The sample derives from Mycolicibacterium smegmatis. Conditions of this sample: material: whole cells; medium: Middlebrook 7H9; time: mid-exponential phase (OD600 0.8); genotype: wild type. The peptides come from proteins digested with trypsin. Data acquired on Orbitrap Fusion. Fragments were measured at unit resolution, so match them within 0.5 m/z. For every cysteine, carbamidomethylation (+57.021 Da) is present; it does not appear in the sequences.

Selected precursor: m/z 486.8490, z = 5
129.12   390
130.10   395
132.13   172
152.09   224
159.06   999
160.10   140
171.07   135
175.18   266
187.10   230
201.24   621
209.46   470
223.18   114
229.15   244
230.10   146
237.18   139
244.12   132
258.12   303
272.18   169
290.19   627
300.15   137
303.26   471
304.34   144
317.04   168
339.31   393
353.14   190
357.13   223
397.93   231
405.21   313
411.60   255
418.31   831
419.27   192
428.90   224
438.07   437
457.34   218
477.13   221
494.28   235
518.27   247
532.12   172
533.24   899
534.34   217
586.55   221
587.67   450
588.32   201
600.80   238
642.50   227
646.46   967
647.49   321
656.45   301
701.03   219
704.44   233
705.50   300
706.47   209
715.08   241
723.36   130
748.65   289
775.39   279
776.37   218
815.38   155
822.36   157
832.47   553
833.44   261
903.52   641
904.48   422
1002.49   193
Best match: VEDKNVHIGPSDHVAWLDDRK (99%)
Mods: none; Formula: C106H164N32O34; Intensity explained: 43%; Bond coverage: 9 of 20; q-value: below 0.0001; Protein: Inositol-3-phosphate synthase (ino1, A0R7G6); Taxon: Mycolicibacterium smegmatis; Residues whose order the peaks leave open: V1-E2, D3-H7, G9-H13, W16-L17, R20-K21
Explained peaks: y1-H2O = 129.12, imm W = 159.06, a2 = 201.24, b2 = 229.15, y2 = 303.26, y3 = 418.31, y3 isotope = 419.27, y4 = 533.24, y4 isotope = 534.34, y5 or b12++ = 646.46, b13++ = 715.08, y13++ = 748.65, b7 = 822.36, y6 = 832.47, y6 isotope = 833.44, y7 = 903.52, y7 isotope = 904.48, y8 = 1002.49